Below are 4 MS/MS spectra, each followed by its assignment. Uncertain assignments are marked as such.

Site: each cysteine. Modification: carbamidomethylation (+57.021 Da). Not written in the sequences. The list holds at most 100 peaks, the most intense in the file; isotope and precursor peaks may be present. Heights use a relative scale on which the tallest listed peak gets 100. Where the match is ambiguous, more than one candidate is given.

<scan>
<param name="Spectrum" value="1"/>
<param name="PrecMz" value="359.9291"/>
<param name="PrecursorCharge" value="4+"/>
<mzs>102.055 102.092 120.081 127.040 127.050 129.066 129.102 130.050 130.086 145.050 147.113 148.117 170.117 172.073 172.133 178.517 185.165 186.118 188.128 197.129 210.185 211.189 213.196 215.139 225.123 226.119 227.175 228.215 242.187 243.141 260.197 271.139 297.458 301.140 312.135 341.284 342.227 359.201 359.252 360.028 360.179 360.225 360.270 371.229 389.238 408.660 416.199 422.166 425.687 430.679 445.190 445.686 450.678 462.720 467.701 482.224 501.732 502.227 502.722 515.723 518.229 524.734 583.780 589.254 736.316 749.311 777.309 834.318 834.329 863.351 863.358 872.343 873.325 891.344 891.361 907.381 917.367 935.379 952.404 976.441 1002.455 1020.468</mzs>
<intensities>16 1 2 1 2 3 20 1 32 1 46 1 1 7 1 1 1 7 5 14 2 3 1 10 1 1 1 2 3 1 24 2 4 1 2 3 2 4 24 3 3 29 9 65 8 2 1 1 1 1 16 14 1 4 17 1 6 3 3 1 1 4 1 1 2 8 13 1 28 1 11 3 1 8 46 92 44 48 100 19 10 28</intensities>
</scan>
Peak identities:
y1: 147.11
y2: 260.20
y3: 389.24
y8^2: 462.72
y10^2: 583.78
b2: 172.07
b3: 271.14
b7: 777.31
b8: 834.33
b9: 935.38
y1-H2O: 129.10
y1-NH3: 130.09
y2-H2O: 242.19
y3-H2O: 371.23
y3-H2O^2: 186.12
b9-H2O: 917.37
a3: 243.14
a7: 749.31
a9: 907.38
imm E: 102.06
y1 13C: 148.12
Plausible peptides:
#1 GNVLEPEGTIEIK, carrying a calcium ion in place of two protons (+37.947 Da) at an undetermined site, 90%

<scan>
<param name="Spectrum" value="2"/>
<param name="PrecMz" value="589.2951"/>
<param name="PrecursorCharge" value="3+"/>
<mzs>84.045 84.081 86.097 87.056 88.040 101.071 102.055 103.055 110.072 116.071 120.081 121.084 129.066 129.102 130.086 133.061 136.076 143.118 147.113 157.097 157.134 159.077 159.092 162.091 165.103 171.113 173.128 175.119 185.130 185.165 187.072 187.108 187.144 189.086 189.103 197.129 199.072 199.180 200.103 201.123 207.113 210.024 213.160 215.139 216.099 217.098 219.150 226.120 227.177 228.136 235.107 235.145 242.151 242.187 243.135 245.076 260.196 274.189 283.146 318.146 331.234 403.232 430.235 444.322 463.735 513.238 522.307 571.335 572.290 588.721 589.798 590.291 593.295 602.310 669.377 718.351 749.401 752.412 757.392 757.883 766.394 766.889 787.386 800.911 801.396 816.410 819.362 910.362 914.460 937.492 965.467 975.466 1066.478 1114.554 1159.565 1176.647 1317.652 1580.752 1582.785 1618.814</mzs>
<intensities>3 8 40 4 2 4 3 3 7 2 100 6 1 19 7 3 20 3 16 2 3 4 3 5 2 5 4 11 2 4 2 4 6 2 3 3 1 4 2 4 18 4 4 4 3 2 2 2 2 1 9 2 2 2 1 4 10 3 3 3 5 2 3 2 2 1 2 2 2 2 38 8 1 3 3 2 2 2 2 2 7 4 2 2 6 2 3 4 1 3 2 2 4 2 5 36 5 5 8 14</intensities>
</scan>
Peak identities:
y1: 147.11
y2: 260.20
y3: 331.23
y4: 444.32
y10^2: 602.31
y11: 1317.65
y13^2: 766.39
y14: 1618.81
b2: 235.11
b7: 801.40
y1-H2O: 129.10
y1-NH3: 130.09
y2-H2O: 242.19
y10-H2O^2: 593.30
y13-H2O^2: 757.39
y13-NH3^2: 757.88
y14-H2O^2: 800.91
b2-H2O: 217.10
b3-H2O: 318.15
a2: 207.11
internal LA-CO: 157.13
internal LA: 185.13
internal TL-CO: 187.14
internal ST: 189.09
internal TL-H2O: 197.13
internal TL: 215.14
internal TN: 216.10
internal LN: 228.14
internal EL: 243.14
internal S[Formyl]E: 245.08
imm E-H2O: 84.05
imm K-NH3: 84.08
imm L/I: 86.10
imm N: 87.06
imm E: 102.06
imm H: 110.07
imm F: 120.08
imm Y: 136.08
imm F 13C: 121.08
y13^2 13C: 766.89
Plausible peptides:
#1 FSTLNHTNYS[Formyl]ELALK, 45%
#2 FSTLNHT[Formyl]NYSELALK, 40%

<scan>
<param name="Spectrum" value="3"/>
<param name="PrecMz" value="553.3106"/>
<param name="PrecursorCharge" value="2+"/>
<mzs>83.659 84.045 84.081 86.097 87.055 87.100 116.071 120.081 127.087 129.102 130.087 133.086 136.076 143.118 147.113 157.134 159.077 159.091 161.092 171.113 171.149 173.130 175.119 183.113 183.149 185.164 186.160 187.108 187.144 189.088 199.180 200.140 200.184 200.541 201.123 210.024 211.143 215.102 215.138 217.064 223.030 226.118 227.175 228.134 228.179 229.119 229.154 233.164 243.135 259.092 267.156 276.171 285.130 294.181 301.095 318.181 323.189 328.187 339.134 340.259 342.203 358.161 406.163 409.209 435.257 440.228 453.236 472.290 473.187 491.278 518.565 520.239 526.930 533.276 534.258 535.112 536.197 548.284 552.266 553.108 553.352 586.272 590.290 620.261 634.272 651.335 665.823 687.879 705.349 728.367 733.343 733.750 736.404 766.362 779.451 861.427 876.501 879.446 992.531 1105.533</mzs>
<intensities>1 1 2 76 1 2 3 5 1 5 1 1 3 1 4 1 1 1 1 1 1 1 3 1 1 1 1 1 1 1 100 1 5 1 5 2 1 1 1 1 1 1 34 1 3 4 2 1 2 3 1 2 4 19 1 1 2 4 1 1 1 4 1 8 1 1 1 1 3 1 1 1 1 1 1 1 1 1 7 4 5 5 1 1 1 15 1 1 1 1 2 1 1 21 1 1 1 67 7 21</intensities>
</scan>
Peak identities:
y1: 147.11
y2: 294.18
y3: 409.21
y5: 651.34
y6: 766.36
y7: 879.45
y7^2: 440.23
y8: 992.53
b2: 227.18
b3: 340.26
y1-H2O: 129.10
y1-NH3: 130.09
y2-H2O: 276.17
y4-H2O: 534.26
y7-H2O: 861.43
a2: 199.18
internal DV-CO: 187.11
internal LD-CO: 201.12
internal DV: 215.10
internal VE[Methyl]-CO: 215.14
internal LD: 229.12
internal VE[Methyl]: 243.14
internal E[Methyl]D: 259.09
internal LDV: 328.19
internal ILD: 342.20
internal DVE[Methyl]: 358.16
internal E[Methyl]DF: 406.16
internal DVE[Methyl]D: 473.19
imm K-NH3: 84.08
imm L/I: 86.10
imm F: 120.08
imm L/I 13C: 87.10
a2 13C: 200.18
b2 13C: 228.18
Plausible peptides:
#1 LILDVE[Methyl]DFK, 90%
Intensity explained: 81%; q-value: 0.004

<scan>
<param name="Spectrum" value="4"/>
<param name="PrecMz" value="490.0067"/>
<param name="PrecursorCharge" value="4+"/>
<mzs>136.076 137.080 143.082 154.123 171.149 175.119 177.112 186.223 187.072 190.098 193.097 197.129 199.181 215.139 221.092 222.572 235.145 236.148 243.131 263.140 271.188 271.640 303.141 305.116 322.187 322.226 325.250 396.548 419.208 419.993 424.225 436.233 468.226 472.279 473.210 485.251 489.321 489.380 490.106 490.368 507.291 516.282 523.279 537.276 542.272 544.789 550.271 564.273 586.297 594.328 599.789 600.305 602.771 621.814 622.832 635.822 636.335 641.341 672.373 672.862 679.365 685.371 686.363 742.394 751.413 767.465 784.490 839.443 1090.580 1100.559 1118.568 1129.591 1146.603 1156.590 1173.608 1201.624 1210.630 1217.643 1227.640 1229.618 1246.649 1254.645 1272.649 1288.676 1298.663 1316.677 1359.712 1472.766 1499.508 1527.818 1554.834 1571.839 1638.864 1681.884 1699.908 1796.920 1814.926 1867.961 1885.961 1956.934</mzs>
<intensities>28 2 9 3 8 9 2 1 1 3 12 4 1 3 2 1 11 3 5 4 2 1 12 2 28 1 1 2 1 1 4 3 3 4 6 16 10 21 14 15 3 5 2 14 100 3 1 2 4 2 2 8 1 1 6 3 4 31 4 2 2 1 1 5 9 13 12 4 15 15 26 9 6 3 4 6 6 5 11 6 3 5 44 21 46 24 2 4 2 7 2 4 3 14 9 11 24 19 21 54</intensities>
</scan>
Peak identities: none
Plausible peptides: none found

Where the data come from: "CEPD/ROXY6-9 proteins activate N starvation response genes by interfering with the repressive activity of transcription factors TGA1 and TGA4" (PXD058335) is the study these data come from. Sample: Arabidopsis thaliana. The protein sample was treated with trypsin for digestion. Data acquired on Q Exactive HF. Charge deconvolution was applied to those fragments whose charge was readable.